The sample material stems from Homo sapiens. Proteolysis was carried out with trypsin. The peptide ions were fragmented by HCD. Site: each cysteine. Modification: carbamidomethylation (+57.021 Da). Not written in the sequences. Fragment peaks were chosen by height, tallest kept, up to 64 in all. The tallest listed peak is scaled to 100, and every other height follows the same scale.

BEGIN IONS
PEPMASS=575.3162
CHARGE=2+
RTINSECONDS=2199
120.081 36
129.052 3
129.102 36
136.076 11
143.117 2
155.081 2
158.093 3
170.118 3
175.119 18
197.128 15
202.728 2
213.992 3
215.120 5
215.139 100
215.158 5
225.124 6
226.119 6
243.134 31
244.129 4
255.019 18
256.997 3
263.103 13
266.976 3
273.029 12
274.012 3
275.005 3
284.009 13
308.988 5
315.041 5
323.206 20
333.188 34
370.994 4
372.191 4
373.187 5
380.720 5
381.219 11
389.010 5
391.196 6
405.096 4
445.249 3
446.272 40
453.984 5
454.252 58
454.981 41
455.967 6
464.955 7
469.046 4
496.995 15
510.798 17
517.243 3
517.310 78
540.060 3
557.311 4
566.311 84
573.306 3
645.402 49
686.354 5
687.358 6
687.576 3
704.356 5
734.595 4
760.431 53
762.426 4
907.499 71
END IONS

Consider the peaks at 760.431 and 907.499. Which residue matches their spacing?
Measured gap 147.068 versus residue mass 147.068: a match to phenylalanine (F).

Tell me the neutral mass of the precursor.
By the relation M = (m/z − 1.00728) × 2, M is 1148.618 Da.

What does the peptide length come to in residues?
Number of residues: 10.

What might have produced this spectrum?
EIFDKAISAR, 99%

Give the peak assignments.
120.081 immonium F, 158.093 y1-NH3, 175.119 y1, 215.139 a2, 225.124 b2-H2O, 243.134 b2, 244.129 int(DK), 263.103 int(FD), 323.206 y6 2+, 333.188 y3, 372.191 b3-H2O, 380.720 y7 2+, 391.196 int(FDK), 445.249 y8-H2O 2+, 446.272 y4, 454.252 y8 2+, 510.798 y9 2+, 517.310 y5, 566.311 p-H2O 2+, 645.402 y6, 686.354 b6-H2O, 704.356 b6, 760.431 y7, 907.499 y8

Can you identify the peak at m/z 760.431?
The ion y7 gives the peak at m/z 760.431; it corresponds to the last 7 residues (DKAISAR), charge 1+.

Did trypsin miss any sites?
Uncut after K5; total 1.

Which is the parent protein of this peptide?
Bifunctional epoxide hydrolase 2 (EPHX2, P34913), residues 90 to 99.

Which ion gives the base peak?
For m/z 215.139, the assignment is a2: the first 2 residues (EI), charge 1+, minus CO.